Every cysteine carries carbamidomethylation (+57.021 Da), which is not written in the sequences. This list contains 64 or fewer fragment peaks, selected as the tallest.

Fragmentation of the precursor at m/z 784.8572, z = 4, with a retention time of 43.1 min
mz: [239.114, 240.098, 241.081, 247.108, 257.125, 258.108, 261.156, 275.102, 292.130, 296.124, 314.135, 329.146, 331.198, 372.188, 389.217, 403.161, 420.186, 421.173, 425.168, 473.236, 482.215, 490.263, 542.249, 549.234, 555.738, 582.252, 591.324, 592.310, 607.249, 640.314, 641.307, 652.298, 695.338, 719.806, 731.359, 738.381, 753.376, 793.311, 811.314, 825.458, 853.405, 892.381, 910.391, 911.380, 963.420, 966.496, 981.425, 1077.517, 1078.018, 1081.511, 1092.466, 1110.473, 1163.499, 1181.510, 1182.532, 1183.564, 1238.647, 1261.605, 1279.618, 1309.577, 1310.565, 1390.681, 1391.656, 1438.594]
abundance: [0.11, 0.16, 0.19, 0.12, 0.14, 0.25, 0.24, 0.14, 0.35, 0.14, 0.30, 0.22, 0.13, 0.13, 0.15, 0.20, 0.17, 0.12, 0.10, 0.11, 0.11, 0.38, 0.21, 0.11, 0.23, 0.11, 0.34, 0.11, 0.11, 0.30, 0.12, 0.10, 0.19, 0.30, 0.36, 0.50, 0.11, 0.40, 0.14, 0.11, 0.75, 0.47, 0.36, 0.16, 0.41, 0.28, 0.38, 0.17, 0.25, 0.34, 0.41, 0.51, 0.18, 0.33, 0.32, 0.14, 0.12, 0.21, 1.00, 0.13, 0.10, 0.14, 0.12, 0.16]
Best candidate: EETGAHADVAEAQEYQQPTDIDFTTQGGK (99%)
Mods: none
Molecular formula: C132H198N36O53
Mass error: +2.9 ppm
Intensity explained: 78%
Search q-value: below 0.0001
Order not fixed by the main ion series: E1-D8, Y15-Q17, P18-T19, F23-T24, G27-K29
Marked peaks:
mz,ion
1279.62,y12
853.41,y8
1110.47,b11
738.38,y7
892.38,b9-H2O
963.42,b10-H2O
1092.47,b11-H2O
793.31,b8-H2O
490.26,y5
981.43,b10
910.39,b9
292.13,internal-YQ
1081.51,y10
1181.51,b12
719.81,b14 2+
314.14,internal-PTD
640.31,y12 2+
966.50,y9
258.11,internal-QE
261.16,y3
555.74,b11 2+
329.15,internal-EAQ
1261.61,y12-H2O
542.25,internal-PTDID
403.16,internal-QEY-H2O
695.34,y13-H2O 2+
241.08,b2-H2O
1163.50,b12-H2O
420.19,internal-YQQ
1438.59,b14
240.10,internal-QE-H2O
389.22,y4
257.13,internal-QQ
296.12,internal-PTD-H2O
811.31,b8
372.19,y4-NH3
1309.58,b13
421.17,internal-QEY
473.24,y5-NH3
482.22,b10-H2O 2+
607.25,b6-H2O
582.25,b12-H2O 2+
549.23,internal-QEYQ

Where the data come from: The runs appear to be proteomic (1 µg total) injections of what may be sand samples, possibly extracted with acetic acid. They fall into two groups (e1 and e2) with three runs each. enzyme=trypsin. Tandem mass spectra were obtained by HCD.